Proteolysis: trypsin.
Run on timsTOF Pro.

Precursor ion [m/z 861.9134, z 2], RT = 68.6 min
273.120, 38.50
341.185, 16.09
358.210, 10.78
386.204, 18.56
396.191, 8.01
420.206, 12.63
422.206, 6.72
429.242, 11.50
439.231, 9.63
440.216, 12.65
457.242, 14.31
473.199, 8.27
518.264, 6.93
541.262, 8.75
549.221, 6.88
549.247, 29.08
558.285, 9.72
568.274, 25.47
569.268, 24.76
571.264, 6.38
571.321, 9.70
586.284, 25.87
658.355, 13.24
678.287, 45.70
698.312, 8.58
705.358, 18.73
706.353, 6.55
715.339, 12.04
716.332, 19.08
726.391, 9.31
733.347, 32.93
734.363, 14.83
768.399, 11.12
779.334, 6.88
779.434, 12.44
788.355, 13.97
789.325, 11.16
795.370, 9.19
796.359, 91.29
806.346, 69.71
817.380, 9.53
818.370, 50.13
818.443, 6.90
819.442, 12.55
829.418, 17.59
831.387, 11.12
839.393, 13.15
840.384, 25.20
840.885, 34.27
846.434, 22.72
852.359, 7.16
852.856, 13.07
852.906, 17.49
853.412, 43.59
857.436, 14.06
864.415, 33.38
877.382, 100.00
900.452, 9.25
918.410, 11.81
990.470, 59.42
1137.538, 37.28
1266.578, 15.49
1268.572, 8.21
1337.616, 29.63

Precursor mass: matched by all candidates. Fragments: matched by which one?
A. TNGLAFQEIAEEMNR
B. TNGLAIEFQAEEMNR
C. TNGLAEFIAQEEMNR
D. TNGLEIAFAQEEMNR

Answer: C
Ion types: b and y; matched: 8 for A, 10 for B, 16 for C and 9 for D.

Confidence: 0.99
Marked peaks: 273.120 [b3], 358.210 [a4], 386.204 [b4], 420.206 [y3], 439.231 [b5-H2O], 440.216 [b5-NH3], 457.242 [b5], 549.247 [y4], 558.285 [a6], 568.274 [b6-H2O], 569.268 [y9++], 586.284 [b6], 678.287 [y5], 705.358 [a7], 715.339 [b7-H2O], 716.332 [b7-NH3], 733.347 [b7], 789.325 [y6-NH3], 806.346 [y6], 818.443 [a8], 829.418 [b8-NH3], 846.434 [b8], 852.906 [parent-H2O++], 877.382 [y7], 900.452 [b9-NH3], 990.470 [y8], 1137.538 [y9], 1266.578 [y10], 1337.616 [y11]